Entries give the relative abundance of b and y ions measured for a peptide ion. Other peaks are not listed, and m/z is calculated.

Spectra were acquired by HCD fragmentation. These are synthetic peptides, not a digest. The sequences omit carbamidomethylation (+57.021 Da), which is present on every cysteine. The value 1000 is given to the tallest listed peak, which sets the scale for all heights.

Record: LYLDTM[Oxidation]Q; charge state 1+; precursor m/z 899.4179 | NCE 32
147.076  120 (y1); 277.155  610 (b2); 294.112  1000 (y2); 390.239  70 (b3)
395.159  420 (y3); 505.266  70 (b4); 510.186  70 (y4); 606.313  80 (b5)
623.271  120 (y5); 753.349  70 (b6)

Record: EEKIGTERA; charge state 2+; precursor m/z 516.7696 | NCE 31
246.156  40 (y2); 259.092  30 (b2); 375.199  30 (y3); 387.187  20 (b3)
387.727  220 (y7^2); 452.248  40 (y8^2); 472.246  80 (b8^2); 476.246  70 (y4)
500.271  70 (b4); 533.268  1000 (y5); 646.352  600 (y6); 774.447  140 (y7)

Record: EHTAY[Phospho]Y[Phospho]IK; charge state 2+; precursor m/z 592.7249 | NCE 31
147.113  280 (y1); 260.197  70 (y2); 267.109  790 (b2); 368.156  100 (b3)
439.194  10 (b4); 503.227  150 (y3); 528.204  260 (y7^2); 682.223  20 (b5)
746.256  250 (y4); 817.293  520 (y5); 918.341  1000 (y6); 925.253  70 (b6)
1038.337  60 (b7)

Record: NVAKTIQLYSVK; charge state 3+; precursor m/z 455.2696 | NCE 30
147.113  320 (y1); 214.119  40 (b2); 246.181  210 (y2); 248.642  70 (y4^2)
257.653  20 (b5^2); 285.156  10 (b3); 305.184  50 (y5^2); 333.213  540 (y3)
369.213  30 (y6^2); 378.224  40 (b7^2); 413.251  150 (b4); 425.755  20 (y7^2)
496.277  920 (y4); 514.298  230 (b5); 540.327  70 (y9^2); 575.845  40 (y10^2)
609.361  1000 (y5); 627.382  190 (b6); 737.419  570 (y6); 755.441  120 (b7)
850.503  150 (y7); 868.525  20 (b8); 951.551  200 (y8)

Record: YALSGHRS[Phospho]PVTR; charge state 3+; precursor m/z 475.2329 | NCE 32
175.119  370 (y1); 235.108  850 (b2); 236.648  90 (y4^2); 276.167  190 (y2)
348.192  40 (b3); 375.235  50 (y3); 398.197  50 (y6^2); 466.727  150 (y7^2)
472.288  960 (y4); 476.705  40 (b8^2); 495.237  300 (y8^2); 538.753  960 (y9^2)
595.296  1000 (y10^2); 630.814  910 (y11^2)

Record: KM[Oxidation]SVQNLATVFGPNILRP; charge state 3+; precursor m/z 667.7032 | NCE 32
116.071  110 (y1); 272.172  160 (y2); 276.138  30 (b2); 295.652  50 (b5^2)
352.673  210 (b6^2); 355.221  270 (y6^2); 383.732  50 (y7^2); 385.256  160 (y3)
409.215  280 (b7^2); 444.734  90 (b8^2); 457.266  70 (y8^2); 462.238  80 (b4)
495.258  170 (b9^2); 498.340  50 (y4); 590.297  120 (b5); 612.383  100 (y5)
704.340  460 (b6); 709.436  530 (y6); 766.457  920 (y7); 817.424  160 (b7)
888.461  130 (b8); 913.525  1000 (y8); 989.508  140 (b9); 1012.594  130 (y9)
1088.577  80 (b10); 1113.641  190 (y10); 1184.679  50 (y11)

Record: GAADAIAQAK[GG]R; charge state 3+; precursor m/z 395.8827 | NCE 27
129.066  320 (b2); 175.119  150 (y1); 200.103  80 (b3); 308.680  20 (y4^2)
315.130  60 (b4); 344.198  130 (y5^2); 386.167  80 (b5); 400.741  50 (y6^2)
417.257  120 (y2); 488.294  430 (y3); 493.773  50 (y8^2); 499.251  40 (b6)
570.288  20 (b7); 616.353  450 (y4); 687.390  1000 (y5); 800.474  100 (y6)
871.511  50 (y7)

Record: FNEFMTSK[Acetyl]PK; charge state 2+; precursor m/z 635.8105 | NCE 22
147.113  30 (y1); 244.166  410 (y2); 262.119  720 (b2); 391.161  740 (b3)
414.271  180 (y3); 501.303  340 (y4); 505.255  30 (y8^2); 538.230  230 (b4)
562.276  180 (y9^2); 602.351  700 (y5); 669.270  110 (b5); 733.391  950 (y6)
770.318  40 (b6); 880.460  1000 (y7); 1009.502  900 (y8); 1027.455  110 (b8)
1123.545  150 (y9)

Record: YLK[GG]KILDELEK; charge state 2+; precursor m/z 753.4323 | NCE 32
147.113  420 (y1); 276.155  250 (y2); 277.155  120 (b2); 389.239  210 (y3)
518.282  380 (y4); 519.293  1000 (b3); 615.359  860 (y9^2); 615.858  380 (b9^2)
633.309  290 (y5); 647.388  130 (b4); 671.901  480 (y10^2); 746.393  600 (y6)
760.472  180 (b5); 859.477  760 (y7); 873.556  150 (b6); 987.572  970 (y8)
988.583  490 (b7); 1117.625  140 (b8); 1229.710  470 (y9); 1230.709  350 (b9)
1359.752  180 (b10)

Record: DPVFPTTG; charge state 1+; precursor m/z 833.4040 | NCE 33
177.087  90 (y2); 213.087  260 (b2); 278.135  120 (y3); 312.155  1000 (b3)
375.187  880 (y4); 459.224  270 (b4); 522.256  300 (y5); 556.277  20 (b5)
657.324  10 (b6); 758.372  10 (b7)